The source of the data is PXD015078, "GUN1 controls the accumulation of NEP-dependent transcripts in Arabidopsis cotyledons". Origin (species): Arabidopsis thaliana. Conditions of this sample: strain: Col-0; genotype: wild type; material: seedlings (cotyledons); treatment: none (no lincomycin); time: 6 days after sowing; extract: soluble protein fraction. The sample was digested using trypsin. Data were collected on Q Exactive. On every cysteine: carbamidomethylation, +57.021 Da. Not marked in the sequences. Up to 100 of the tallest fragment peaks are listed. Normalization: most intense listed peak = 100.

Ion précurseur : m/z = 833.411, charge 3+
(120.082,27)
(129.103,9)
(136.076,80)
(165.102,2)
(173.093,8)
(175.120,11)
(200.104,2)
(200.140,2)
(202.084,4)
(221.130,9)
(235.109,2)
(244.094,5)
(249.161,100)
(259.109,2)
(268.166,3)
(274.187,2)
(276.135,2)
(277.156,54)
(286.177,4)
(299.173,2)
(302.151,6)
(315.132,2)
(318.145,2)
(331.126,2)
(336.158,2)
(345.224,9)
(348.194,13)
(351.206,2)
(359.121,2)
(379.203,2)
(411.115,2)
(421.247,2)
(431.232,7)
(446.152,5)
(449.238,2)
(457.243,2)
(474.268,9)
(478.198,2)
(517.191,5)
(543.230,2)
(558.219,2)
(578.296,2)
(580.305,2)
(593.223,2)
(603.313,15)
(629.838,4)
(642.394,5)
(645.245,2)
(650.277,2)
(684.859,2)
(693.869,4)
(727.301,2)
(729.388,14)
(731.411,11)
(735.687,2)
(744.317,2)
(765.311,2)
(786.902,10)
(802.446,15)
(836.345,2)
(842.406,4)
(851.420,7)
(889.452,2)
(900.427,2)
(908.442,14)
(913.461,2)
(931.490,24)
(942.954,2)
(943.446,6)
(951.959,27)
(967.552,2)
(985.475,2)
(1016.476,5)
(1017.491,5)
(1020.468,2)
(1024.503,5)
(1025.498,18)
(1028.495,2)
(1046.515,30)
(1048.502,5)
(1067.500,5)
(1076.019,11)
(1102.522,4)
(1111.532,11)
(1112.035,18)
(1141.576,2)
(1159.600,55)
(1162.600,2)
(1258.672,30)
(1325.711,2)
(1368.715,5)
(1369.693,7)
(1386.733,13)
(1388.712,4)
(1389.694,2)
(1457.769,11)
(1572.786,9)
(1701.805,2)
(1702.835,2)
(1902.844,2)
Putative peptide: YLATFSNEDAQVLDEAKEEAVR
Confidence: high
Runners-up: none found
Chemical formula: C108H168N28O40 | Monoisotopic mass: 2497.1973 Da | Matched intensity: 87% | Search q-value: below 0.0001 | Precursor neutral mass: 2497.211 Da
Fragment matches:
175.120 → y(1)
274.187 → y(2)
345.224 → y(3)
474.268 → y(4)
603.313 → y(5)
731.411 → y(6)
802.446 → y(7)
931.490 → y(8)
1046.515 → y(9)
1159.600 → y(10)
580.305 → y(10)^2
1258.672 → y(11)
629.838 → y(11)^2
1386.733 → y(12)
693.869 → y(12)^2
1457.769 → y(13)
729.388 → y(13)^2
1572.786 → y(14)
786.902 → y(14)^2
851.420 → y(15)^2
908.442 → y(16)^2
951.959 → y(17)^2
1025.498 → y(18)^2
1076.019 → y(19)^2
1111.532 → y(20)^2
277.156 → b(2)
348.194 → b(3)
449.238 → b(4)
457.243 → y(4)-NH3
1028.495 → y(9)-H2O
1368.715 → y(12)-H2O
1369.693 → y(12)-NH3
684.859 → y(12)-H2O^2
942.954 → y(17)-H2O^2
943.446 → y(17)-NH3^2
1067.500 → y(19)-NH3^2
1102.522 → y(20)-H2O^2
431.232 → b(4)-H2O
578.296 → b(5)-H2O
249.161 → a(2)
421.247 → a(4)
173.093 → AT internal
200.104 → AQ internal
200.140 → AK internal
202.084 → SN internal
235.109 → FS internal
244.094 → NE internal
268.166 → LAT-H2O internal
286.177 → LAT internal
299.173 → AQV internal
315.132 → DAQ internal
318.145 → TFS-H2O internal
331.126 → SNE internal
336.158 → TFS internal
359.121 → NED internal
446.152 → SNED internal
478.198 → FSNE internal
120.082 → Imm-F
136.076 → Imm-Y
1112.035 → y(20)^2+i